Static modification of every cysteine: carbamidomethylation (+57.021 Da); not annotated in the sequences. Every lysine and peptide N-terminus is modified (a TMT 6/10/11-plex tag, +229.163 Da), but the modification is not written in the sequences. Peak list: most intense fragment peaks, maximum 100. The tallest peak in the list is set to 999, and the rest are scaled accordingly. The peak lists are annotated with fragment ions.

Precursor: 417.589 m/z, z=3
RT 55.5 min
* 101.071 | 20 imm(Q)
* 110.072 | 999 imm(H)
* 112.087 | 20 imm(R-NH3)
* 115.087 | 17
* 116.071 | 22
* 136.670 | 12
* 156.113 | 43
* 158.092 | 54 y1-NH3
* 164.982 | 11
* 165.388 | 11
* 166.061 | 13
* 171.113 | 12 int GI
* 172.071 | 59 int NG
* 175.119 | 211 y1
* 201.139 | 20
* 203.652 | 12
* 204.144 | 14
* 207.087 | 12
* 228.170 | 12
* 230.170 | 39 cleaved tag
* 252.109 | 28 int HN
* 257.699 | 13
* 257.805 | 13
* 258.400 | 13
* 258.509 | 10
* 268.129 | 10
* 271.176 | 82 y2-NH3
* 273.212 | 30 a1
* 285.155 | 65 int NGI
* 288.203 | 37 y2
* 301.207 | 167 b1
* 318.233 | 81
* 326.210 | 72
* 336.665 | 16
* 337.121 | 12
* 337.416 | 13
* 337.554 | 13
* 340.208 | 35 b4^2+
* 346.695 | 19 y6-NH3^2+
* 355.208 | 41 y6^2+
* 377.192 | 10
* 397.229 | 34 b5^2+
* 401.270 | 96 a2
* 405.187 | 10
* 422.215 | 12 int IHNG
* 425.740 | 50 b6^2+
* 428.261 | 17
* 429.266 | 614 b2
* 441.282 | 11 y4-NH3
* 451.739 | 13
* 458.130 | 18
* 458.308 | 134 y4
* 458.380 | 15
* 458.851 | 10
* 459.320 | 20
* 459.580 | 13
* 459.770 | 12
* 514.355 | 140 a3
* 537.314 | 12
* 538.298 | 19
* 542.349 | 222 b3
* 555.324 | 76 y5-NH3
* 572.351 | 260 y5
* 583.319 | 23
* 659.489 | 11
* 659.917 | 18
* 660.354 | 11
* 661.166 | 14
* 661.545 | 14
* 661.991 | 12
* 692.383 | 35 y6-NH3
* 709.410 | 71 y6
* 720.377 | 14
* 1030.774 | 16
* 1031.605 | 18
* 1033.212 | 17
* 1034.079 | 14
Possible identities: {"AQIHNGILR": "99%"}
PTMs: only the fixed ones
Theoretical neutral mass: 1249.7458 Da
Matched intensity: 82%
Bonds covered: 8 of 8
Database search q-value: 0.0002
Protein match: Basement membrane-specific heparan sulfate proteoglycan core protein (Hspg2, Q05793)
Residues: 1910-1918
Order taken from the database: none

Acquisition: Sample origin: Mus musculus. The sample: material: primary lung fibroblasts; tmt channels: control, hypoosmotic, hyperosmotic, low temperature, high temperature (duplicates) mixed in one run. The digest was prepared with trypsin. Fragmentation by HCD; spectra measured on Q Exactive.